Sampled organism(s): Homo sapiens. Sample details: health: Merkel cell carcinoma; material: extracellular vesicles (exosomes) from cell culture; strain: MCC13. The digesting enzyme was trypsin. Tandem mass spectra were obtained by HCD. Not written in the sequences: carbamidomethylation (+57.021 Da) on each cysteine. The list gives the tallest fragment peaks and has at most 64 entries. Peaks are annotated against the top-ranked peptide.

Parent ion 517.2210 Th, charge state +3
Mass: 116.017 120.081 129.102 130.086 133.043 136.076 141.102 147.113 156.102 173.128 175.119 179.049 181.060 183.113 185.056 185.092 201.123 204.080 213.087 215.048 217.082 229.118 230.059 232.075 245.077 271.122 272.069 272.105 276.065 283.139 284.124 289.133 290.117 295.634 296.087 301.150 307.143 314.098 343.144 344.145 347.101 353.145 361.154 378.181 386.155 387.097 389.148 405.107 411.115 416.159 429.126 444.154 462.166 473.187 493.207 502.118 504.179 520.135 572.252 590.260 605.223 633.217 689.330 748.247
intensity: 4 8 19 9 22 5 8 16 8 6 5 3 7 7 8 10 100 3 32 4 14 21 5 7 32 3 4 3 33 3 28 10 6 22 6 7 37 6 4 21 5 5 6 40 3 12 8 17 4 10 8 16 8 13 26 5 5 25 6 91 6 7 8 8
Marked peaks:
| m/z | ion |
|---|---|
| 129.10 | y1-H2O |
| 130.09 | y1-NH3 |
| 133.04 | immonium C(cam) |
| 147.11 | y1 |
| 185.09 | int PD-CO |
| 201.12 | a2 |
| 204.08 | int AC-CO |
| 213.09 | int PD |
| 217.08 | int DE-CO |
| 229.12 | b2 |
| 232.08 | int AC |
| 245.08 | int DE |
| 276.07 | int CD |
| 284.12 | int PDA |
| 289.13 | y2-H2O |
| 290.12 | y2-NH3 |
| 295.63 | y5++ |
| 307.14 | y2 |
| 344.15 | b3 |
| 347.10 | int DAC |
| 361.15 | y3-NH3 |
| 378.18 | y3 |
| 387.10 | int DEC-H2O |
| 389.15 | int CDI |
| 405.11 | int DEC |
| 444.15 | int PDAC |
| 473.19 | b4 |
| 493.21 | y4 |
| 520.14 | int DECD |
| 572.25 | y5-H2O |
| 590.26 | y5 |
| 605.22 | a5 |
| 633.22 | b5 |
| 689.33 | y6 |
| 748.25 | b6 |
Peptide call: DIDECDIVPDACK (almost certain)
Molecular formula: C62H100N16O26S2 | Matched intensity: 82% | Bond coverage: 11 of 12 | Source protein: EGF-containing fibulin-like extracellular matrix protein 1 (EFEMP1, Q12805) | Residues: 44-56 | Species: Homo sapiens | Neutral mass: 1548.641 Da | Residues whose order the peaks leave open: D1-I2